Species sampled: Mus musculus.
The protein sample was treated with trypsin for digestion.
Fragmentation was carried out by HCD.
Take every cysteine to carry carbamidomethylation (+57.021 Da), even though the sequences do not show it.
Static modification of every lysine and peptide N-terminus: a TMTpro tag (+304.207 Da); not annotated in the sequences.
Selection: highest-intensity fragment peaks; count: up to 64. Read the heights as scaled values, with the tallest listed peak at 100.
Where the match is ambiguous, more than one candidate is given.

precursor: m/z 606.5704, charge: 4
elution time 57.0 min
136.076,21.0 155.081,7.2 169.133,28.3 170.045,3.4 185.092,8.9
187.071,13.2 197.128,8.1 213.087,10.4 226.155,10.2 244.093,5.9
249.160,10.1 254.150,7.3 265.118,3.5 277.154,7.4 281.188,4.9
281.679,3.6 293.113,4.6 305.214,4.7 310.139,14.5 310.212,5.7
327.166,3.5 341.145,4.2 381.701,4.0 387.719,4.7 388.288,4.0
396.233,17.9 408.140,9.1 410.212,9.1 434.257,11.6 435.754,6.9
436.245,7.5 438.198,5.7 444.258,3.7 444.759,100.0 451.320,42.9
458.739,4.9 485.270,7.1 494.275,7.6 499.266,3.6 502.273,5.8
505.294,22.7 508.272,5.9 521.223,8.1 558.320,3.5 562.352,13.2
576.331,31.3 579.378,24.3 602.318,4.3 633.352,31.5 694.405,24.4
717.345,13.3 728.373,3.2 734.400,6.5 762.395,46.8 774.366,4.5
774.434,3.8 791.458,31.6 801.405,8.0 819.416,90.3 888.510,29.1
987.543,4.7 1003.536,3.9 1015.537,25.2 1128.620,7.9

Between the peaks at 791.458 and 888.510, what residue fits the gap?
A difference of 97.052 is observed; it matches proline (P), residue mass 97.053.

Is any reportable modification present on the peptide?
No, nothing to report.

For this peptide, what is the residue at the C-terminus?
Lysine (K)

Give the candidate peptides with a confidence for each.
- EAAGEGPVLYEDPPDQK (secure)

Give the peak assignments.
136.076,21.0[immonium Y] 155.081,7.2[GP internal] 169.133,28.3[PV-CO internal] 170.045,3.4[?] 185.092,8.9[DP-CO internal]
187.071,13.2[GE internal] 197.128,8.1[PV internal] 213.087,10.4[DP internal] 226.155,10.2[?] 244.093,5.9[DQ internal]
249.160,10.1[LY-CO internal] 254.150,7.3[GPV internal] 265.118,3.5[YE-CO internal] 277.154,7.4[LY internal] 281.188,4.9[?]
281.679,3.6[y2-NH3 2+] 293.113,4.6[YE internal] 305.214,4.7[intact tag] 310.139,14.5[DPP internal] 310.212,5.7[PVL internal]
327.166,3.5[?] 341.145,4.2[PDQ internal] 381.701,4.0[?] 387.719,4.7[y4-NH3 2+] 388.288,4.0[?]
396.233,17.9[y4 2+] 408.140,9.1[YED internal] 410.212,9.1[?] 434.257,11.6[b1] 435.754,6.9[y5-H2O 2+]
436.245,7.5[y5-NH3 2+] 438.198,5.7[PPDQ internal] 444.258,3.7[?] 444.759,100.0[y5 2+] 451.320,42.9[y1]
458.739,4.9[?] 485.270,7.1[?] 494.275,7.6[?] 499.266,3.6[?] 502.273,5.8[y6 2+]
505.294,22.7[b2] 508.272,5.9[?] 521.223,8.1[LYED internal] 558.320,3.5[b3-H2O] 562.352,13.2[y2-NH3]
576.331,31.3[b3] 579.378,24.3[y2] 602.318,4.3[p-NH3 4+] 633.352,31.5[b4] 694.405,24.4[y3]
717.345,13.3[PVLYED internal] 728.373,3.2[?] 734.400,6.5[a5] 762.395,46.8[b5] 774.366,4.5[?]
774.434,3.8[y4-NH3] 791.458,31.6[y4] 801.405,8.0[b6-H2O] 819.416,90.3[b6] 888.510,29.1[y5]
987.543,4.7[a8] 1003.536,3.9[y6] 1015.537,25.2[b8] 1128.620,7.9[b9]

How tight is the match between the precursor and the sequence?
Theory gives m/z 606.5701; the error is then +0.5 ppm.

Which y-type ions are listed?
y1, y2, y3, y4, y5 and y6.